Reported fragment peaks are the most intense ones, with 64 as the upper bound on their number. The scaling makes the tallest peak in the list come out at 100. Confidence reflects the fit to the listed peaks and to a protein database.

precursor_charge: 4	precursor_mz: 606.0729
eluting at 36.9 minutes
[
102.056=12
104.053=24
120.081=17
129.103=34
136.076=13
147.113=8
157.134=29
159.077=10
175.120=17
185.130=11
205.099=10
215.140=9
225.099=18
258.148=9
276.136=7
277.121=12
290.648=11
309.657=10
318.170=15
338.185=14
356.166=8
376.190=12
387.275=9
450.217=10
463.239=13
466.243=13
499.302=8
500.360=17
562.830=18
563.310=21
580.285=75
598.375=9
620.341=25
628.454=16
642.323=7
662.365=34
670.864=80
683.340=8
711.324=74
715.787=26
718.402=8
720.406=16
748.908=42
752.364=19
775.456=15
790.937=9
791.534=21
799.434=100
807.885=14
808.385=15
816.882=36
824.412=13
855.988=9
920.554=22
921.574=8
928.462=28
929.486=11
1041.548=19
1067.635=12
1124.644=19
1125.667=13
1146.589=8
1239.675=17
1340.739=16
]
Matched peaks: 175.12 -> y1 +R, 387.28 -> y3 +VI, 500.36 -> y4 +L, 628.45 -> y5 +K, 920.55 -> y7 +EY, 1067.64 -> y8 +F, 1124.64 -> y9 +G, 562.83 -> y9++, 1239.68 -> y10 +D, 620.34 -> y10++, 1340.74 -> y11 +T, 670.86 -> y11++, 720.41 -> y12++ +V, 748.91 -> y13++ +G, 799.43 -> y14++ +T, 855.99 -> y15++ +I, 225.10 -> b2 +SH, 338.19 -> b3 +I, 466.24 -> b4 +Q, 580.29 -> b5 +N, 290.65 -> b5++, 711.32 -> b6 +M, 356.17 -> b6++, 824.41 -> b7 +I, 463.24 -> b8++ +T, 159.08 -> TG internal, 205.10 -> GF internal, 215.14 -> IT internal, 258.15 -> TGV internal, 277.12 -> FE internal, 102.06 -> imm E, 104.05 -> imm M, 120.08 -> imm F, 136.08 -> imm Y
Suggested sequence: SHIQNMITGVTDGFEYKLVIR (0.99)
Calculated monoisotopic mass: 2420.2522 Da
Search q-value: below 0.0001
Protein match: Large ribosomal subunit protein uL6 (rpl6, Q6LXD7)
Position in protein: 73-93
Neutral mass: 2420.262 Da

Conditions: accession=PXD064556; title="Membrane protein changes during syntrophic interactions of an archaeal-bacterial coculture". Species listed for the study: Nitratidesulfovibrio vulgaris str. Hildenborough and Methanococcus maripaludis S2. The protease here was trypsin. Fragmentation was carried out by HCD, with Orbitrap Exploris 480 as the instrument.